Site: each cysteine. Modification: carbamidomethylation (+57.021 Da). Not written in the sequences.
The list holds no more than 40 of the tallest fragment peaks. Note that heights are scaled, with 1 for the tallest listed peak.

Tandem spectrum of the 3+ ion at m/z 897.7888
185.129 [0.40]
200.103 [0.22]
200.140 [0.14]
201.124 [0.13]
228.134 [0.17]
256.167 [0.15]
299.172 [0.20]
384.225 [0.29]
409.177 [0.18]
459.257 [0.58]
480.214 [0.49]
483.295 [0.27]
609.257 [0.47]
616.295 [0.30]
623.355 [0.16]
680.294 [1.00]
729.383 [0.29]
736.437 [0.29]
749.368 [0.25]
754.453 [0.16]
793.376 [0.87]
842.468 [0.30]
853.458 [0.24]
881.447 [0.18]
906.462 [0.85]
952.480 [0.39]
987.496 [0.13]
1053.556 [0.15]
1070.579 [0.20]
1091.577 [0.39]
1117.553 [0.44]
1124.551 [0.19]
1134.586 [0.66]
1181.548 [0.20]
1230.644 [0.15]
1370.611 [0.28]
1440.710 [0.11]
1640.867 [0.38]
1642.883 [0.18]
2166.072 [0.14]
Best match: AIAQVGTISANSDETVGK[Carbamyl]LIAEAM[Oxidation]DK (tentative, 40%)
Observed mass: 2690.345 Da
Labelled peaks: b(2) 185.129, AQ internal 200.103, QV-CO internal 200.140, IS internal 201.124, QV internal 228.134, b(3) 256.167, AQV internal 299.172, b(4) 384.225, y(3) 409.177, y(4) 480.214, b(5) 483.295, y(5) 609.257, y(6)-CH4SO 616.295, b(7)-H2O 623.355, y(6) 680.294, y(7)-CH4SO 729.383, b(8)-H2O 736.437, b(8) 754.453, y(7) 793.376, y(8)-CH4SO 842.468, y(8) 906.462, y(10)-NH3 1117.553, y(10) 1134.586, b(15)-H2O 1440.710

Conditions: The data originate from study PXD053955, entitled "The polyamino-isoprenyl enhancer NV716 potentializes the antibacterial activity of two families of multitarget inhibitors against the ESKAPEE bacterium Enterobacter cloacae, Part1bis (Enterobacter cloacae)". Sample organism: Enterobacter cloacae. Conditions of this sample: strain: ATCC 23355; material: cell lysate; extract: streptavidin enrichment of click-labelled proteins. Cleaved with trypsin. Instrument for these spectra: Q Exactive Plus. Multiply charged fragments may be listed at their singly charged m/z, since the data were charge-deconvoluted.